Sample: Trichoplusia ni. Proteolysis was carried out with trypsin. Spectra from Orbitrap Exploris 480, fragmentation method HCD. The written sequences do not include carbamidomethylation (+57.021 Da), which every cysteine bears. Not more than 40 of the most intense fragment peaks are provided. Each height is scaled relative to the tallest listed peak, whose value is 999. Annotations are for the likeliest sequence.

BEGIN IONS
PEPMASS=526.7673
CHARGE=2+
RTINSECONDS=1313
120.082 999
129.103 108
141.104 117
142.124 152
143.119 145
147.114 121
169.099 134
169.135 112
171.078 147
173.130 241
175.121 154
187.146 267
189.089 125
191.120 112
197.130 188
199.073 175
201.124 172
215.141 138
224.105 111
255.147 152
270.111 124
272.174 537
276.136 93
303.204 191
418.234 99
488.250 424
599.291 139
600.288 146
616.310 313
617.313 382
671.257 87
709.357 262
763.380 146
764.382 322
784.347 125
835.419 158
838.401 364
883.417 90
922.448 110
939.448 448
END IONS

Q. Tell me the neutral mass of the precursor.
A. Applying (m/z − 1.00728) × 2 yields 1051.520 Da.

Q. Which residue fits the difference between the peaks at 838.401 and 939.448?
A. The gap amounts to 101.047; the matching residue is threonine (T) at residue mass 101.048.

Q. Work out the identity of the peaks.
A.
  939.45 y_8
  838.40 y_7
  187.15 a_2
  709.36 y_6
  303.20 y_3
  197.13 b_2-H2O
  215.14 b_2
  147.11 y_1
  129.10 y_1-H2O
  418.23 y_4

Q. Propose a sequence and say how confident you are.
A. ITEYQDGVK
Reliability: 99%
Alternatives: none

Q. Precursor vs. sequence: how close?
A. The calculated value is m/z 526.7666, and the resulting error is +1.4 ppm.

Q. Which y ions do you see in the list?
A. y1, y3, y4, y6, y7 and y8.